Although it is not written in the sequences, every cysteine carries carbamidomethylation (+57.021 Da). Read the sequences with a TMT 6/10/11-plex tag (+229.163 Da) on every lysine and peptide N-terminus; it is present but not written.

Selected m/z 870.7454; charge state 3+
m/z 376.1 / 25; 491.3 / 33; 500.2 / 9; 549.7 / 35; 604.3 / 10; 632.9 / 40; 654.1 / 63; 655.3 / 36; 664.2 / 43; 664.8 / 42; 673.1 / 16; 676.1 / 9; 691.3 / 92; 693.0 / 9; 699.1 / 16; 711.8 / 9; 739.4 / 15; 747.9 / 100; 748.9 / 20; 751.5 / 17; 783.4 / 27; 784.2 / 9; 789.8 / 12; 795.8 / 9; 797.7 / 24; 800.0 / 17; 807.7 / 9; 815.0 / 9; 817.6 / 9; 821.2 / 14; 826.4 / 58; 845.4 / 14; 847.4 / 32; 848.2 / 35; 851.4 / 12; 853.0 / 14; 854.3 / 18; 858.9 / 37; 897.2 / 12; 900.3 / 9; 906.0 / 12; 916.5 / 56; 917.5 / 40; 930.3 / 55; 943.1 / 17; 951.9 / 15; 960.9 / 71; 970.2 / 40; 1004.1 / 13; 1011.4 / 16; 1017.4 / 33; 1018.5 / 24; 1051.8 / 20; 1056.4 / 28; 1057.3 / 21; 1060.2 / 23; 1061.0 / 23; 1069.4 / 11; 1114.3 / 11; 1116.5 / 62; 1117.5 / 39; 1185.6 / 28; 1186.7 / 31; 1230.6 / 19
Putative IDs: {"LSSSSPGATVS[Phospho]PSSSDAEYDK": "fairly confident"}
Calculated mass: 2609.2151 Da | Error: -0.3 ppm | Backbone bonds with an ion: 13 of 20 | Species: Homo sapiens | Precursor neutral mass: 2609.214 Da | Stretches of unproven order: L1-S4, P6-G7, S15-D16, E18-Y19
Fragment assignments: 376.1 y1 | 491.3 y2 | 604.3 b4 | 664.2 y10++ | 691.3 b5 | 747.9 y11++ | 783.4 y4 | 784.2 y4 isotope | 797.7 y12++ | 845.4 b7 | 848.2 y13++ | 854.3 y5 | 916.5 b8 | 917.5 b8 isotope | 930.3 b18-H3PO4++ | 960.9 y16++ | 1004.1 y17++ | 1011.4 b19-H3PO4++ | 1017.4 b9 | 1018.5 b9 isotope | 1056.4 y7 | 1057.3 y7 isotope | 1069.4 b20-H3PO4++ | 1116.5 b10 | 1117.5 b10 isotope | 1185.6 b11-H3PO4 | 1230.6 y9

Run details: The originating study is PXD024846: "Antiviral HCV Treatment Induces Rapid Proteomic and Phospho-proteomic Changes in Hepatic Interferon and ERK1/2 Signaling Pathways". Sample: Homo sapiens. Sample conditions: material: liver biopsy; clinical group: chronic hepatitis C virus infection; treatment: before and after direct-acting antiviral therapy mixed in TMT plex. MS used: Orbitrap Fusion. Fragment masses are of low resolution, good to about 0.5 m/z.